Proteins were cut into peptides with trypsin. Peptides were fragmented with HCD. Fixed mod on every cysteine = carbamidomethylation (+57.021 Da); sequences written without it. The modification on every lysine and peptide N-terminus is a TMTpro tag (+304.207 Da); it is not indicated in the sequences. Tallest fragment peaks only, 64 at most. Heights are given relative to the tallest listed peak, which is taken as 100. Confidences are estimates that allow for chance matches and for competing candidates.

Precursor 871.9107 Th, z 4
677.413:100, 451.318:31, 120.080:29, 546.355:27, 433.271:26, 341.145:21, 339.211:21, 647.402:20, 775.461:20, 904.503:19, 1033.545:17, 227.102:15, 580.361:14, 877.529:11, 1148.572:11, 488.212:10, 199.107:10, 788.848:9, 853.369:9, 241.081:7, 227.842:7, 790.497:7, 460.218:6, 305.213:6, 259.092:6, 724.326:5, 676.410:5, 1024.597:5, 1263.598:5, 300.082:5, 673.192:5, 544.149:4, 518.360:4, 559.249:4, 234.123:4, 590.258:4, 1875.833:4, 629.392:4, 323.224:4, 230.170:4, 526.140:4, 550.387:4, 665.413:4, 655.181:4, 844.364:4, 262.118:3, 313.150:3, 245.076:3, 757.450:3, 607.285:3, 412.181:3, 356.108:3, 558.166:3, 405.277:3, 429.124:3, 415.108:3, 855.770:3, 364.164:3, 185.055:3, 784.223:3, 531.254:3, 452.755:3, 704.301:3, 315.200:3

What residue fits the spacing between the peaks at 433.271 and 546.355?
The separation is 113.084, consistent with leucine or isoleucine (L/I) at residue mass 113.084.

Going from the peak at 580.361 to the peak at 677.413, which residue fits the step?
A difference of 97.052 is observed; it matches proline (P), residue mass 97.053.

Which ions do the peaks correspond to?
y1 +K 451.318 | y2 +E 580.361 | y3 +P 677.413 | y3^2+ 339.211 | y4 +L 790.497 | y5 +S 877.529 | y6 +F 1024.597 | b1 +Q 433.271 | b2 +I 546.355 | b3 +T 647.402 | b4 +Q 775.461 | b5 +E 904.503 | b6 +E 1033.545 | b7 +D 1148.572 | b8 +D 1263.598 | b3-H2O 629.392 | b4-H2O 757.450 | b14-H3PO4 1875.833 | a1 405.277 | a2 518.360 | int. PE-CO 199.107 | int. PE 227.102 | int. NF-CO 234.123 | int. EE-H2O 241.081 | int. ED 245.076 | int. EE 259.092 | int. NF 262.118 | int. PEN 341.145 | int. APEN 412.181 | int. PENF 488.212 | Imm-F 120.080 | intact tag 305.213

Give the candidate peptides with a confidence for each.
QITQEEDDS[Phospho]DEEVAPENFFSLPEK, probability 0.99